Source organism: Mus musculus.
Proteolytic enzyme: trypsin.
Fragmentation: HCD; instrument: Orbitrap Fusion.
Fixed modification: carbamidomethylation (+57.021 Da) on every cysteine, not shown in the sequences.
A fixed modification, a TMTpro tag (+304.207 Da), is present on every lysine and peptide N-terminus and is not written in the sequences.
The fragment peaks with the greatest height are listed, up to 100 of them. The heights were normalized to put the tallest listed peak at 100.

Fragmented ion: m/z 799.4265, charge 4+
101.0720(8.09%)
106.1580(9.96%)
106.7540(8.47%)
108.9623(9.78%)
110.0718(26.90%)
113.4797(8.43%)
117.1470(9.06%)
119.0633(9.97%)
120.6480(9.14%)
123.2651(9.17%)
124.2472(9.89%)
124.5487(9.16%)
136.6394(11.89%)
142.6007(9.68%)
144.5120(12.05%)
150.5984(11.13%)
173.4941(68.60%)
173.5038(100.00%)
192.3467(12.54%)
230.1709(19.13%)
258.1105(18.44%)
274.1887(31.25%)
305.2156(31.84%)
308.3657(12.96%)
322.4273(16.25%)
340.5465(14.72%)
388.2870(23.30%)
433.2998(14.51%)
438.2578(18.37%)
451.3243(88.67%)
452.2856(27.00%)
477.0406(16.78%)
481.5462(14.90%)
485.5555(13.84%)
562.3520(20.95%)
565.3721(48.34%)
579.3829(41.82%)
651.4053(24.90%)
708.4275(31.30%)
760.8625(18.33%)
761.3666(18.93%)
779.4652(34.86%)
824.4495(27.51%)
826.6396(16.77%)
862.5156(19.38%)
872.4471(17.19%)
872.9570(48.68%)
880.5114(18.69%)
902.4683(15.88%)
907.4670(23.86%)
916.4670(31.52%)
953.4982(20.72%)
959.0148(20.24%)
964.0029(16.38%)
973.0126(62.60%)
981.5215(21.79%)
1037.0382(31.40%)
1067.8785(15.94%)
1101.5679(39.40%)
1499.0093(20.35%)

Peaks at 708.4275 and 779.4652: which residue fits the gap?
That is a gap of 71.0377, so it matches alanine (A) (residue mass 71.0371).

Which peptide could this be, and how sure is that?
FLGSDEEDKDSLQELTAEQK [confident, 99%]

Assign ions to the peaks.
101.0720 imm. Q, 258.1105 QE internal, 305.2156 tag ion, 451.3243 y(1), 452.2856 b(1), 562.3520 y(2)-NH3, 565.3721 b(2), 579.3829 y(2), 708.4275 y(3), 779.4652 y(4), 824.4495 b(5), 872.9570 b(10)++, 880.5114 y(5), 907.4670 b(11)-H2O++, 916.4670 b(11)++, 953.4982 b(6), 964.0029 b(12)-H2O++, 973.0126 b(12)++, 1037.0382 b(13)++, 1101.5679 b(14)++

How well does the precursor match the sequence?
Calculated m/z 799.4276 implies an error of -1.3 ppm.

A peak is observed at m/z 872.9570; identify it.
m/z 872.9570 corresponds to b(10)++, i.e. the first 10 residues (FLGSDEEDKD), charge 2+.